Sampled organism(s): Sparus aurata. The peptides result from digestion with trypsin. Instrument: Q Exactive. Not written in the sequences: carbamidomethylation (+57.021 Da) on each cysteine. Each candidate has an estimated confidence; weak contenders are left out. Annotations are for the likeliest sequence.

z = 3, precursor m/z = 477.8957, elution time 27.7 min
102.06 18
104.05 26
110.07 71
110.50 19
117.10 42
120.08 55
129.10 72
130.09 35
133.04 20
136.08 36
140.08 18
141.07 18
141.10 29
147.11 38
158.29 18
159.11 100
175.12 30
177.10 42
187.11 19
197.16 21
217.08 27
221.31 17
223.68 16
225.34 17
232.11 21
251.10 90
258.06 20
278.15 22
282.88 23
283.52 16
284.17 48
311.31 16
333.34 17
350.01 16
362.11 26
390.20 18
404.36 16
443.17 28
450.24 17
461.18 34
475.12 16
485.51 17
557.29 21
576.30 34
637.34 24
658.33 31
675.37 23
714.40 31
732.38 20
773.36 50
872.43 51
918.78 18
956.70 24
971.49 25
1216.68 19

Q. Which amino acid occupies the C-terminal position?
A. That is lysine (K).

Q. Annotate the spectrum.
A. 147.11 [y1] | 284.17 [y2] | 557.29 [y4] | 658.33 [y5] | 773.36 [y6] | 872.43 [y7] | 971.49 [y8] | 461.18 [b4] | 129.10 [y1-H2O] | 130.09 [y1-NH3] | 443.17 [b4-H2O] | 232.11 [a2] | 362.11 [internal CNS] | 110.07 [imm. H] | 133.04 [imm. C(cam)]

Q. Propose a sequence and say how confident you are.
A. {"VCNSVVDTCLHK": "firm, 99%"}

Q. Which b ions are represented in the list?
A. b4.